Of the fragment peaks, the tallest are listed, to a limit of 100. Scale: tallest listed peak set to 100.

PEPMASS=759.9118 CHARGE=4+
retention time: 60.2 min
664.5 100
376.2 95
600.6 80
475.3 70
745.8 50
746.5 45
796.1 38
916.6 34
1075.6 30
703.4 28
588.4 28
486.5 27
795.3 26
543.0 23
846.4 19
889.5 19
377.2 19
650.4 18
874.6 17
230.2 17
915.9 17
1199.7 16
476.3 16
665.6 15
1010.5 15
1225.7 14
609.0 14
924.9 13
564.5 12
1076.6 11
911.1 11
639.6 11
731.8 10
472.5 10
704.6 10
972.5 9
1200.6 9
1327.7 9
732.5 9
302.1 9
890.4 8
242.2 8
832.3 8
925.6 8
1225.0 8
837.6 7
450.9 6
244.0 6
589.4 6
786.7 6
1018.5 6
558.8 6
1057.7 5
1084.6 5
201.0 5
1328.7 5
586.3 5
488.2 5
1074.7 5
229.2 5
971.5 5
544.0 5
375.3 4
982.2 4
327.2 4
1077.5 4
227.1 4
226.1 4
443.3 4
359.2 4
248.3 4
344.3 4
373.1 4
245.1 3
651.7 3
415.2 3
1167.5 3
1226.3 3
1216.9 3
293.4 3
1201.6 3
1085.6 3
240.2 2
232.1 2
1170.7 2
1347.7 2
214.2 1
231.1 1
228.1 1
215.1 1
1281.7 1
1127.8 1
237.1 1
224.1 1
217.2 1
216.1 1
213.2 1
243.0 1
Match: (+229.16)-RAEISNAIDQYVTGTIGEGEDLVK(+229.16), probability 99%
Modified residues: a TMT 6/10/11-plex tag on the N-terminus and a TMT 6/10/11-plex tag on K24; Theoretical neutral mass: 3035.6181 Da; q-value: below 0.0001; Source protein: Bifunctional purine biosynthesis protein ATIC (Atic, Q9CWJ9); Position in protein: 484-507; Taxon: Mus musculus; Precursor neutral mass: 3035.618 Da; Residues whose order the peaks leave open: R1-E3, I4-A7, T13-G14
Marked peaks: 376.2 y1 | 475.3 y2 | 588.4 y3 | 703.4 y4 | 832.3 y5 | 889.5 y6 | 1018.5 y7 | 1075.6 y8 | 1226.3 y21²⁺ | 586.3 b3 | 971.5 b7 | 486.5 b7²⁺ | 1084.6 b8 | 543.0 b8²⁺ | 1199.7 b9 | 600.6 b9²⁺ | 1327.7 b10 | 664.5 b10²⁺ | 745.8 b11²⁺ | 795.3 b12²⁺ | 874.6 b14²⁺ | 924.9 b15²⁺ | 1074.7 b18²⁺ | 1167.5 b20²⁺ | 1225.0 b21²⁺ | 359.2 y1-NH3 | 915.9 b15-H2O²⁺ | 972.5 b16-H2O²⁺ | 846.4 b13²⁺ or y14-H2O²⁺ | 377.2 y1+i | 476.3 y2+i | 589.4 y3+i | 704.6 y4+i | 890.4 y6+i | 1076.6 y8+i | 1085.6 b8+i | 1200.6 b9+i

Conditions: Material from Mus musculus was analysed. Mice were treated with chemotherapy (doxorubicin, cyclophosphamide and paclitaxel) to relate intestinal inflammation, gut microbiome changes and cognitive changes. Proteins were quantified in one TMT multiplex combining treated and control samples, split into basic-pH super-fractions. The proteins were cleaved with trypsin. Which instrument? Orbitrap Eclipse. Fragment tolerance: 0.5 m/z.